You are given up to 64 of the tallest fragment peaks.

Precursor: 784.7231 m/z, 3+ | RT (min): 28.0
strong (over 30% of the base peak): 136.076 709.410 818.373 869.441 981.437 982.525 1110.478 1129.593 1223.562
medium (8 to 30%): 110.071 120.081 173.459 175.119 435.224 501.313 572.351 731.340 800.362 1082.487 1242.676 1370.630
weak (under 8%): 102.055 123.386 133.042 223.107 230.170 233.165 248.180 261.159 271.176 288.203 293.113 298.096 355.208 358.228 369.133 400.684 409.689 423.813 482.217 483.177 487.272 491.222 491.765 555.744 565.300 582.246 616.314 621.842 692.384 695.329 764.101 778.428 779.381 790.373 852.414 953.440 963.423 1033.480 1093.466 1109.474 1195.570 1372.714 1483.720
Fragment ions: y1 = 175.119; y2 = 288.203; y4 = 501.313; y5 = 572.351; y6 = 709.410; y6++ = 355.208; y7 = 869.441; y7++ = 435.224; y8 = 982.525; y8++ = 491.765; y9 = 1129.593; y9++ = 565.300; y10 = 1242.676; y10++ = 621.842; b1 = 358.228; b2 = 487.272; b3 = 616.314; b4 = 731.340; b5 = 818.373; b6 = 981.437; b7 = 1110.478; b8 = 1223.562; b9 = 1370.630; b10 = 1483.720; y2-NH3 = 271.176; y6-NH3 = 692.384; y7-NH3 = 852.414; b5-H2O = 800.362; b6-H2O = 963.423; a5 = 790.373; a6 = 953.440; a7 = 1082.487; a8 = 1195.570; internal-IF-CO = 233.165; internal-IF = 261.159; internal-YE = 293.113; internal-C(cam)H = 298.096; internal-C(cam)HA = 369.133; internal-IC(cam)HA = 482.217; internal-C(cam)HAN = 483.177; imm E = 102.055; imm H = 110.071; imm F = 120.081; imm C(cam) = 133.042; imm Y = 136.076; whole tag = 230.170
Call: (tmt)-QEEDSYEIFIC(cam)HANVIR 0.99
Molecular formula: C100[13C]4H159N26[15N]O33S
Share of listed intensity explained: 93%
Cleavages seen: 15 of 16
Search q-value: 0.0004
From protein: Serine/threonine-protein phosphatase PGAM5, mitochondrial (PGAM5, Q96HS1)
Position in protein: 219-235
Species: Homo sapiens
Order not fixed by the main ion series: N14-V15

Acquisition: The sample derives from Homo sapiens. Conditions of this sample: material: sperm from semen; clinical group: normal. Protein digestion was performed with trypsin. The instrument in this experiment was Orbitrap Fusion; ions were fragmented by HCD.